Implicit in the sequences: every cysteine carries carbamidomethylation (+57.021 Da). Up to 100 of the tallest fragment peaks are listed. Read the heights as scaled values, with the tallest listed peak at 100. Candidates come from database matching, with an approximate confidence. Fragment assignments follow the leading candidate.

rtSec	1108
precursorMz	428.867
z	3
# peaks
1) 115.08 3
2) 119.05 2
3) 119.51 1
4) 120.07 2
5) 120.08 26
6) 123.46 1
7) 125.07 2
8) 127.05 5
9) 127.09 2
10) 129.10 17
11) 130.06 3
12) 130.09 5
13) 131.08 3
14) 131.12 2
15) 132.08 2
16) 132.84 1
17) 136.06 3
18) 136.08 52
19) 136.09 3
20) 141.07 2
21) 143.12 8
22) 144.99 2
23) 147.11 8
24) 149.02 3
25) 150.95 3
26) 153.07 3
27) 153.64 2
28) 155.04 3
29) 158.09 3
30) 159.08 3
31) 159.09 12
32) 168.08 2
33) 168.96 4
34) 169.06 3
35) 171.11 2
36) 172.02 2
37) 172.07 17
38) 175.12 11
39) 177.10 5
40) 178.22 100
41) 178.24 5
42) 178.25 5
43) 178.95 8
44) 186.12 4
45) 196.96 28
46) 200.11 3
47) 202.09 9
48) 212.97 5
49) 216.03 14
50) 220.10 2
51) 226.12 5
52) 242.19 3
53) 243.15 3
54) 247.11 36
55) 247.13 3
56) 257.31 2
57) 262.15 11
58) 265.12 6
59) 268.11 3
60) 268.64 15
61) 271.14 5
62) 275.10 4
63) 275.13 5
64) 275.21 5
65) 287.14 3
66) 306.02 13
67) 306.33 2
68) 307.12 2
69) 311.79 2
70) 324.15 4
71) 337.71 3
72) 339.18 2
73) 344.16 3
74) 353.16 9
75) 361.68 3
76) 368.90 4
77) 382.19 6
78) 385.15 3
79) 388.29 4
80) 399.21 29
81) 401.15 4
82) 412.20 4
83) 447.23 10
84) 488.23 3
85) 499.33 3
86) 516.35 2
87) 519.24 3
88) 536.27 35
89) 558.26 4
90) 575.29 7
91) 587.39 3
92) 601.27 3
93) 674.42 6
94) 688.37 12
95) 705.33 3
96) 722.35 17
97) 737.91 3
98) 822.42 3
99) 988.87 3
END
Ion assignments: {"y1 +R": 175.12, "y2 +S": 262.15, "y3 +H": 399.21, "y3²⁺": 200.11, "y4 +H": 536.27, "y4²⁺": 268.64, "y5 +W": 722.35, "y5²⁺": 361.68, "y1-NH3": 158.09, "y3-NH3": 382.19, "y4-NH3": 519.24, "y5-NH3²⁺": 353.16, "y8-NH3²⁺": 488.23, "a2": 265.12, "GNV internal": 271.14, "imm. Y": 136.08, "imm. W": 159.09}
Likeliest peptide: EYGNVWHHSR
How sure: 99%
Mods: none
Bond coverage: 5 of 9
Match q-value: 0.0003
Precursor neutral mass: 1283.579 Da
Residues whose order the peaks leave open: E1-V5

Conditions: Origin (species): Arabidopsis thaliana. Recorded for this sample: strain: Col-0; method: IP-MS, 140 min gradient, Orbitrap. The digestion used trypsin. Peptides were fragmented with HCD.